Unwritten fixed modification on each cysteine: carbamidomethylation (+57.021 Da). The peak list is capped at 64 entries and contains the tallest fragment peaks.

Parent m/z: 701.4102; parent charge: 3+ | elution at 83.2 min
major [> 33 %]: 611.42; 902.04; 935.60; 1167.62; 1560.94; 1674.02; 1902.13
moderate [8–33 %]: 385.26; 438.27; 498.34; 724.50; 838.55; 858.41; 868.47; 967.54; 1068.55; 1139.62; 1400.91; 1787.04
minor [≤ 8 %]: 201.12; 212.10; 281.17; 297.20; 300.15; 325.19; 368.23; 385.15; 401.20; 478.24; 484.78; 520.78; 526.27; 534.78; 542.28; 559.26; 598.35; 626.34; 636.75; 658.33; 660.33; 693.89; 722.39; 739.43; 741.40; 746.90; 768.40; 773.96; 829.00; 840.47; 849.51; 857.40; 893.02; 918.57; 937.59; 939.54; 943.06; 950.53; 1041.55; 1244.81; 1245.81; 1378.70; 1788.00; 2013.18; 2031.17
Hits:
#1 AEVELCRPLVPNILIPIR, probability 0.50
#2 AEVELCRPLVPNIIIPIR, probability 0.50
The I/L forms fit the peaks equally well.
Measured neutral mass: 2101.209 Da
Peak assignments (best match): 212.10 int. PN, 300.15 b3, 325.19 int. PNI, 368.23 y3-NH3, 385.26 y3, 438.27 int. PNIL, 478.24 b8²⁺, 498.34 y4, 526.27 b9-NH3²⁺, 534.78 b9²⁺, 542.28 b5, 559.26 int. ELCR, 611.42 y5, 724.50 y6, 829.00 y14-NH3²⁺, 838.55 y7, 858.41 b7, 893.02 y15-H2O²⁺, 902.04 y15²⁺, 918.57 y8-NH3, 935.60 y8, 943.06 y16-NH3²⁺, 1068.55 b9, 1139.62 a10, 1167.62 b10, 1244.81 y11, 1245.81 y11+i, 1378.70 b12, 1400.91 y12, 1560.94 y13, 1674.02 y14, 1902.13 y16, 2013.18 y17-H2O, 2031.17 y17

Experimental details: The digest was prepared with trypsin. The mass spectrometer used for acquisition was timsTOF Pro.